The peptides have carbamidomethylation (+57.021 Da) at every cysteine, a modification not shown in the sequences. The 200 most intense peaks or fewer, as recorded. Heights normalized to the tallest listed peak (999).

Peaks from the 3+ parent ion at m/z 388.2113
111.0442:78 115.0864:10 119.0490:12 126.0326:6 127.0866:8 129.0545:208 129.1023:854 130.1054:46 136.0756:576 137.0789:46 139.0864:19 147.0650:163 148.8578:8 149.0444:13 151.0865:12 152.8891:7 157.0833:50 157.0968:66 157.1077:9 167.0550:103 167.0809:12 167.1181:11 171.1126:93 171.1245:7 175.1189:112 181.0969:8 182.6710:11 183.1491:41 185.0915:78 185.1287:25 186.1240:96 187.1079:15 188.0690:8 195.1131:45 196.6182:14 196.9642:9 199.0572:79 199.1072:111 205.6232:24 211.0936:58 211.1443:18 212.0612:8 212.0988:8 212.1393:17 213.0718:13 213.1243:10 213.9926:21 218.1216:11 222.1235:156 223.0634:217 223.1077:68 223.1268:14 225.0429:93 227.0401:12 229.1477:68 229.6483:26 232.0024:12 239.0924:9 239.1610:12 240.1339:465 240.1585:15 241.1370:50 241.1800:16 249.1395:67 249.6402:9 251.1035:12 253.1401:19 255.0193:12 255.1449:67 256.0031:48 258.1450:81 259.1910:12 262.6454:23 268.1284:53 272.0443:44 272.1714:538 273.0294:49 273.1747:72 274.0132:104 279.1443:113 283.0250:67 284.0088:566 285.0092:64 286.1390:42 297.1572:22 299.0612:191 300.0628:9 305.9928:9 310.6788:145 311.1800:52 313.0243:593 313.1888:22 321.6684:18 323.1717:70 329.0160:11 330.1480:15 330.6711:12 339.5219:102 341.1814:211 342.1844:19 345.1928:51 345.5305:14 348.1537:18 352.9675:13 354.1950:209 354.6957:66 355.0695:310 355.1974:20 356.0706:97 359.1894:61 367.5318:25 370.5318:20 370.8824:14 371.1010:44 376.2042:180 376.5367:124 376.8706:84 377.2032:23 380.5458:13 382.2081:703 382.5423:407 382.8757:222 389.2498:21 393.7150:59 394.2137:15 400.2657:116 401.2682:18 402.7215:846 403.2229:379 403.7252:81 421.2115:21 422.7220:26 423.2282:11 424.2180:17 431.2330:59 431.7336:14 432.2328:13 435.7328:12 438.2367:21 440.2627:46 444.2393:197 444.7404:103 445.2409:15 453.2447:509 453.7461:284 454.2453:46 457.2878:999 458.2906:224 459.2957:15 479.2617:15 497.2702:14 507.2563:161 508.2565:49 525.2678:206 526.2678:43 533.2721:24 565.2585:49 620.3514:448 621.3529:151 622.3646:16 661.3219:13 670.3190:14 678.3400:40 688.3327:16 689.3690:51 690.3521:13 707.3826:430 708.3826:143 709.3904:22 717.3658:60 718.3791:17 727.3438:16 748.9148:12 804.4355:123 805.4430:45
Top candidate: EKTPSYGKPR (confidence 99%)
PTMs: none
Calculated mass: 1161.6142 Da
Precursor error: -1.8 ppm
Share of listed intensity explained: 62%
Peak annotations:
136.08  imm(Y)
137.08  imm(Y) 13C
157.10  internal PS-CO
157.11  y1-H2O
167.08  internal PS-H2O
171.11  internal TP-CO
175.12  y1
181.10  internal TP-H2O
185.09  internal PS
186.12  internal GK
199.11  internal TP
223.11  internal SY-CO
229.15  y4++
229.65  y4++ 13C
240.13  b2-H2O
241.14  b2-H2O 13C
251.10  internal SY
255.14  y2-NH3
258.15  b2
268.13  internal TPS-H2O
272.17  y2
273.17  y2 13C
286.14  internal TPS
310.68  y5++
311.18  y5++ 13C
341.18  b3-H2O
342.18  b3-H2O 13C
345.19  y6-H2O++
348.15  internal PSY
354.20  y6++
354.70  y6++ 13C
355.20  y6++ 13C2
359.19  b3
382.21  prec-H2O+++
382.54  prec-H2O+++ 13C
382.88  prec-H2O+++ 13C2
393.72  y7-H2O++
394.21  y7-H2O++ 13C
400.27  y3
401.27  y3 13C
402.72  y7++
403.22  y7++ 13C
403.73  y7++ 13C2
438.24  b4-H2O
440.26  y4-NH3
444.24  y8-H2O++
444.74  y8-H2O++ 13C
445.24  y8-H2O++ 13C2
453.24  y8++
453.75  y8++ 13C
454.25  y8++ 13C2
457.29  y4
458.29  y4 13C
459.30  y4 13C2
525.27  b5-H2O
526.27  b5-H2O 13C
533.27  internal PSYGK
620.35  y5
621.35  y5 13C
688.33  b6-H2O
689.37  y6-H2O
690.35  y6-NH3
707.38  y6
708.38  y6 13C
709.39  y6 13C2
804.44  y7
805.44  y7 13C

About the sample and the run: This one is from Homo sapiens. Digested with trypsin. Fragmented by HCD.